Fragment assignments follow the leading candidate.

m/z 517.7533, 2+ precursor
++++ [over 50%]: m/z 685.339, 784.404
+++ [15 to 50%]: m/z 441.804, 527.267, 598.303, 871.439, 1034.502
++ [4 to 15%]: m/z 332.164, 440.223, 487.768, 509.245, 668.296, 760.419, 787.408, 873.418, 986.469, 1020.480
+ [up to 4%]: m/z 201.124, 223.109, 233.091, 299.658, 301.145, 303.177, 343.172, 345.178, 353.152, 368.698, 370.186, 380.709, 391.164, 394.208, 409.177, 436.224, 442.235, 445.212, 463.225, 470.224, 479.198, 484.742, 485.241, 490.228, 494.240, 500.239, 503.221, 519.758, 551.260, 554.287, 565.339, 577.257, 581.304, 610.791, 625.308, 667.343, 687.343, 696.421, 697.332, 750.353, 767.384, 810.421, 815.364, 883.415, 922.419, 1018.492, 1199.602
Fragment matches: 223.11: a2 | 233.09: b2-H2O | 299.66: y5++ | 303.18: y2 | 332.16: b3-H2O | 343.17: y6++ | 345.18: internal SVSA | 436.22: y8++ | 490.23: b5-H2O | 509.25: p-NH3++ | 527.27: y4 | 577.26: b6-H2O | 598.30: y5 | 685.34: y6 | 767.38: y7-NH3 | 784.40: y7 | 871.44: y8 | 1034.50: p
Putative peptide: YSVSASHQR
Chance of being right: 99%
Alternatives: -
Modified residues: none; Formula: C43H67N15O15; Theoretical neutral mass: 1033.4941 Da; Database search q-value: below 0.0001; Observed mass: 1033.492 Da; Stretches of unproven order: S6-H7, Q8-R9

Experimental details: The sample under study is from Flavobacterium johnsoniae. Digestion: trypsin. The instrument used was timsTOF Pro.